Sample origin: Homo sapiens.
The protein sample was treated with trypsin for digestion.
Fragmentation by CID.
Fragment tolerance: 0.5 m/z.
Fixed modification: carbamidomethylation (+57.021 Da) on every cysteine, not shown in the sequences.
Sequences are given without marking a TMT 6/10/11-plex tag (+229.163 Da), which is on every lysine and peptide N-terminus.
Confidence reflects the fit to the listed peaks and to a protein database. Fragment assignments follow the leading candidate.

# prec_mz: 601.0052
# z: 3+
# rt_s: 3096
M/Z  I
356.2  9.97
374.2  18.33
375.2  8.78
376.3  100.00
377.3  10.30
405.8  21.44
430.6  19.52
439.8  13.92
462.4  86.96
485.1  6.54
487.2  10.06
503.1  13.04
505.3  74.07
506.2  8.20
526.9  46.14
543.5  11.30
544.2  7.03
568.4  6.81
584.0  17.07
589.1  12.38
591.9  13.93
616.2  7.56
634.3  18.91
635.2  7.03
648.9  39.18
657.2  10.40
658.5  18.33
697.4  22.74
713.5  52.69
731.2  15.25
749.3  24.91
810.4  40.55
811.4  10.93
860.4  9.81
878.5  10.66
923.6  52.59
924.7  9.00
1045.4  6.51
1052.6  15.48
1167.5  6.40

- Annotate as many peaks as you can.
  376.3 (y(1) +K) | 505.3 (y(2) +E) | 634.3 (y(3) +E) | 749.3 (y(4) +D) | 878.5 (y(5) +E) | 439.8 (y(5)++) | 568.4 (b(3) +PQL) | 697.4 (b(4) +E) | 810.4 (b(5) +L) | 405.8 (b(5)++) | 923.6 (b(6) +I) | 462.4 (b(6)++) | 1052.6 (b(7) +E) | 526.9 (b(7)++) | 1167.5 (b(8) +D) | 648.9 (b(9)++ +E) | 713.5 (b(10)++ +E) | 616.2 (y(3)-H2O) | 860.4 (y(5)-H2O) | 487.2 (y(2)-H2O or y(6)-H2O++) | 377.3 (y(1) 13C) | 506.2 (y(2) 13C) | 635.2 (y(3) 13C) | 811.4 (b(5) 13C) | 924.7 (b(6) 13C)

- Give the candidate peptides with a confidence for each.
  PQLELIEDEEK, very strong

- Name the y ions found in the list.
  y1, y2, y3, y4 and y5.

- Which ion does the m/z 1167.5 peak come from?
  Identity of m/z 1167.5: b(8) - the first 8 residues (PQLELIED), charge 1+.

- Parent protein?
  Microtubule-associated protein 1B (MAP1B, P46821), residues 856 to 866.

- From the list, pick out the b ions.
  b3, b4, b5, b6, b7, b8, b9 and b10.